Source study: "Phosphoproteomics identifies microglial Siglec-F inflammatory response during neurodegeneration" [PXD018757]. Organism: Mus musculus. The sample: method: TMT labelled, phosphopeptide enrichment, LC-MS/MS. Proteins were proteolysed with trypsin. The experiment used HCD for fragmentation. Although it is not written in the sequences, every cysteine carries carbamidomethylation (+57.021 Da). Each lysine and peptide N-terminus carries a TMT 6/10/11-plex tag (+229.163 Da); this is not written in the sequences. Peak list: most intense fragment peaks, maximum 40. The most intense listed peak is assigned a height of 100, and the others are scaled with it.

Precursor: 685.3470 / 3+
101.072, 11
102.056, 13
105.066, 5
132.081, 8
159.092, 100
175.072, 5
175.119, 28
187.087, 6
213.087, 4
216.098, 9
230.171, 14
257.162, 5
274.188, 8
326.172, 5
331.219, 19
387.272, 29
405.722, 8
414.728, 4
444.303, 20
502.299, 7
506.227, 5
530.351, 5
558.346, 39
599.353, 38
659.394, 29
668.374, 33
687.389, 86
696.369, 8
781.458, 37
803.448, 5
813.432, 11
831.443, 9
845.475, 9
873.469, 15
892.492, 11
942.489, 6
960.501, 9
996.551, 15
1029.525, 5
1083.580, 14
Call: TLNEWSSQIS(+79.97)PDLVR, confident
PTMs: phosphorylation on S10 | Chemical formula: C84[13C]4H142N22[15N]O31P | Calculated monoisotopic mass: 2053.0084 Da | Precursor mass error: +5.2 ppm | Share of listed intensity explained: 89% | Cleavages seen: 11 of 14 | Protein match: Glutamate--cysteine ligase regulatory subunit (Gclm, O09172) | Organism: Mus musculus | Stretches of unproven order: S7-S10
Peak identities: 101.072 immonium Q | 102.056 immonium E | 159.092 immonium W | 175.072 int(SS) | 175.119 y1 | 213.087 int(PD) | 216.098 int(SQ) | 230.171 tag ion | 257.162 y2-NH3 | 274.188 y2 | 326.172 int(PDL) | 331.219 b1 | 387.272 y3 | 444.303 b2 | 502.299 y4 | 530.351 a3 | 558.346 b3 | 599.353 y5 | 659.394 a4 | 668.374 y6-H3PO4 | 687.389 b4 | 781.458 y7-H3PO4 | 845.475 a5 | 873.469 b5 | 942.489 b6-H2O | 960.501 b6 | 996.551 y9-H3PO4 | 1029.525 b7-H2O | 1083.580 y10-H3PO4